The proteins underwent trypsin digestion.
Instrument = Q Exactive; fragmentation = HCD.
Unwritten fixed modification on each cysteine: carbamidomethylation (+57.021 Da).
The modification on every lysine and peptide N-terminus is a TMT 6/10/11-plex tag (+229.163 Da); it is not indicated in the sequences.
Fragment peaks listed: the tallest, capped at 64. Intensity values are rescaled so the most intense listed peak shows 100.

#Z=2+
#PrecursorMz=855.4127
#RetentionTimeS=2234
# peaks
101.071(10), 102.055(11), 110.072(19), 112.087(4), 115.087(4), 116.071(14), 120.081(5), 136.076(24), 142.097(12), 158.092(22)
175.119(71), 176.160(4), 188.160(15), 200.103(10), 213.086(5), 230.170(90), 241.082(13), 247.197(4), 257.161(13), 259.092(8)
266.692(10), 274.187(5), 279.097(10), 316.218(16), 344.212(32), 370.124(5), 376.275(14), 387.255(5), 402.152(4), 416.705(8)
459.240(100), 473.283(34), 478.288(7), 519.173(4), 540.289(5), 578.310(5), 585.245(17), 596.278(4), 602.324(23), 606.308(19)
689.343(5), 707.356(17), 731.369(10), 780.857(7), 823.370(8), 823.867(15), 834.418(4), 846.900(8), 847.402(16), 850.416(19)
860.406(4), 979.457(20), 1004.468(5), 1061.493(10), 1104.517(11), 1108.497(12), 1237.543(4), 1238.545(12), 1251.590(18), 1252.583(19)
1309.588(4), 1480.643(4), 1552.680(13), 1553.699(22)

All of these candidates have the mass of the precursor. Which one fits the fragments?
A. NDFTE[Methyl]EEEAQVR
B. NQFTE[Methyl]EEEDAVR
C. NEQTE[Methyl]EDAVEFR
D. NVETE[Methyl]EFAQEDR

A. Series b and y, matched ions: 16 for A, 4 for B, 2 for C and 2 for D.

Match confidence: 0.90
Ions assigned: 459.240 (b2), 230.170 (tag ion), 175.119 (y1), 473.283 (y4), 344.212 (b1), 602.324 (y5), 158.092 (y1-NH3), 979.457 (b6), 1252.583 (y10 13C), 850.416 (b5), 606.308 (b3), 1251.590 (y10), 707.356 (b4), 847.402 (precursor-NH3++ 13C), 316.218 (a1), 241.082 (int EE-H2O), 257.161 (y2-NH3), 1108.497 (b7), 1104.517 (y9), 102.055 (imm E), 200.103 (int AQ), 731.369 (y6), 101.071 (imm Q), 846.900 (precursor-NH3++), 259.092 (int EE), 274.187 (y2), 689.343 (b4-H2O), 120.081 (imm F), 578.310 (a3), 1237.543 (b8), 860.406 (y7), 112.087 (imm R-NH3), 402.152 (int E[Methyl]EE)